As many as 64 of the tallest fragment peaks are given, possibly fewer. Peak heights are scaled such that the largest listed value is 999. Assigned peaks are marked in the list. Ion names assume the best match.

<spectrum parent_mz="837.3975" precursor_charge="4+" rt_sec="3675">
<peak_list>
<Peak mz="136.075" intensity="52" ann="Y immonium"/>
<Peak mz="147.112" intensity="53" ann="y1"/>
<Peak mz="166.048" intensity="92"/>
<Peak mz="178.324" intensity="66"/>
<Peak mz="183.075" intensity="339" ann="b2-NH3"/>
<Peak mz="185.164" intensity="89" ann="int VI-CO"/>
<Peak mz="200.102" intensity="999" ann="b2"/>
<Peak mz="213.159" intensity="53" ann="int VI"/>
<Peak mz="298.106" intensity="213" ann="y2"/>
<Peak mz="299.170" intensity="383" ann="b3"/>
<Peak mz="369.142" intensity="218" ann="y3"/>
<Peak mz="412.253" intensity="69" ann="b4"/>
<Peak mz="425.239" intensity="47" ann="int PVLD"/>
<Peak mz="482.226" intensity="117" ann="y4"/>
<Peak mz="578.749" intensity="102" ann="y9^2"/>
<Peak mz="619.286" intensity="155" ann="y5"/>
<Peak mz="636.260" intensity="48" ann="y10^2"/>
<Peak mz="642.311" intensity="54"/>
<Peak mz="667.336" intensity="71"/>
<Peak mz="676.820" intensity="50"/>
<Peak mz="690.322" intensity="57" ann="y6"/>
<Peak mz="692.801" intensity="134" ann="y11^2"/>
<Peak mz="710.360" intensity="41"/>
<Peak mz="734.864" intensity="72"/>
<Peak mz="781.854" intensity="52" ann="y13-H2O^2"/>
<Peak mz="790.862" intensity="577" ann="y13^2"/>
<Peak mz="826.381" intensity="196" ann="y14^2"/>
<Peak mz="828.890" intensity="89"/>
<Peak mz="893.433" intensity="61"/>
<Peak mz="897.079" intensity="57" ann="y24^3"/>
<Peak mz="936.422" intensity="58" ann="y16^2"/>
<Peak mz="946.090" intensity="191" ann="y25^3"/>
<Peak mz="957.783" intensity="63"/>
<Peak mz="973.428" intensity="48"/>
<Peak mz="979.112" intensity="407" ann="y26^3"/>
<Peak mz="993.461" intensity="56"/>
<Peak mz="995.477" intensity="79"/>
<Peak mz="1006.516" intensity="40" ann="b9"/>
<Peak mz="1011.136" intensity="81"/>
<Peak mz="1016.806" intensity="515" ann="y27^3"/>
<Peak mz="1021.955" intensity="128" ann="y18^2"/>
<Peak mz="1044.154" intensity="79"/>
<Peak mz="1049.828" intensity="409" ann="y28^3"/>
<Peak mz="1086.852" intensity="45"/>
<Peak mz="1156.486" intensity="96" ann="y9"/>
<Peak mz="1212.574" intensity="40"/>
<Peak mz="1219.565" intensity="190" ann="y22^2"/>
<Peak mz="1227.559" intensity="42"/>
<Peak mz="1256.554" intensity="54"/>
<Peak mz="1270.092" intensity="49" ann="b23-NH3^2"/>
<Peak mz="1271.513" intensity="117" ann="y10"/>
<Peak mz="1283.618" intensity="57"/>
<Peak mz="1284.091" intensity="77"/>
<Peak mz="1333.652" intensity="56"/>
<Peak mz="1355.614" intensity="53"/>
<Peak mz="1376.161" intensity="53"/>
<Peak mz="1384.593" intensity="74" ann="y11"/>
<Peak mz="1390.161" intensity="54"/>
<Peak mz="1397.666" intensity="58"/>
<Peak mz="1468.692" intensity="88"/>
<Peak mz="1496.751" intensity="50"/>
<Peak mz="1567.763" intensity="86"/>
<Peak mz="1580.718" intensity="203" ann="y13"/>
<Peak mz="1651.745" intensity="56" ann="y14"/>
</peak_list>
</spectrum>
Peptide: AQVIVM[+15.9949]NHPGQIGNGYAPVLDC[+125.0477]HTAHIAC[+47.9847]K
P(correct): 70%
Could also be: AQVIVMNH[+15.9949]PGQIGNGYAPVLDC[+125.0477]HTAHIAC[+47.9847]K [10%]; AQVIVMNHP[+15.9949]GQIGNGYAPVLDC[+125.0477]HTAHIAC[+47.9847]K [10%]
Measured neutral mass: 3345.561 Da

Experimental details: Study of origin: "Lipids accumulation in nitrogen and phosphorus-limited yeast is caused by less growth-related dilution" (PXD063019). Species in the dataset: Yarrowia lipolytica and Rhodotorula toruloides. Sample details: strain: IFO0880; material: cells; method: label-free data-dependent acquisition, Orbitrap Fusion Lumos. Cleavage enzyme: trypsin. The fragmentation method was HCD.